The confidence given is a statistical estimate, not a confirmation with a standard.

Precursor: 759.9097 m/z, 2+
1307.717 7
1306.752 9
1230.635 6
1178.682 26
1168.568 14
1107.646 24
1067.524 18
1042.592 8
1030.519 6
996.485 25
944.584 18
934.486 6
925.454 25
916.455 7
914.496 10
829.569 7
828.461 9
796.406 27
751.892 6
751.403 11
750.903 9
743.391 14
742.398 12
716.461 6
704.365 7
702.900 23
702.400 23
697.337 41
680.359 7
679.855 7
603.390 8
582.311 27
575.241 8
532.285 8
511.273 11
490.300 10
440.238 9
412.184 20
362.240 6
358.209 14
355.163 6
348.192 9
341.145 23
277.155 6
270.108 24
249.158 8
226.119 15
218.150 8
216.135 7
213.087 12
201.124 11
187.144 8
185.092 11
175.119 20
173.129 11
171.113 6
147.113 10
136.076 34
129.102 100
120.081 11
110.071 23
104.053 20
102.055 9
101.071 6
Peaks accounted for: y1 at 147.113, y3 at 362.240, y4 at 490.300, y5 at 603.390, y6 at 716.461, y8 at 944.584, y9 at 1107.646, y10 at 1178.682, y12 at 1306.752, y13++ at 702.400, b2 at 213.087, b3 at 270.108, b4 at 341.145, b5 at 412.184, b6 at 575.241, b9 at 916.455, y1-H2O at 129.102, a2 at 185.092, precursor-H2O++ at 750.903, precursor-NH3++ at 751.403, int. PGA at 226.119, imm. Q at 101.071, imm. Y at 136.076, y13++ M+1 at 702.900
Peptide call: DPGAAYDLLIQSKK 0.99
Elemental formula: C68H111N17O22
Calculated monoisotopic mass: 1517.8090 Da
Error: -2.7 ppm
Explained intensity: 47%
Backbone bonds with an ion: 11 of 13
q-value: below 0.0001
Neutral mass: 1517.805 Da
Residues the ladder does not order: D7-L8, S12-K13

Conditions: The sample material stems from Akkermansia muciniphila ATCC BAA-835. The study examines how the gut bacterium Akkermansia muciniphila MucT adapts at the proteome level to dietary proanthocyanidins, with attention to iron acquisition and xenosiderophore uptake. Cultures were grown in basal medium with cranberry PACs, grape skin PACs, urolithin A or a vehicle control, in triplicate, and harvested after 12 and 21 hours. Recorded for this sample: strain: MucT (ATCC BAA-835); material: cells; medium: basal medium; treatment: vehicle control; time: 21 h. Cleaved with trypsin. MS instrument: Orbitrap Exploris 480 | fragmentation: HCD.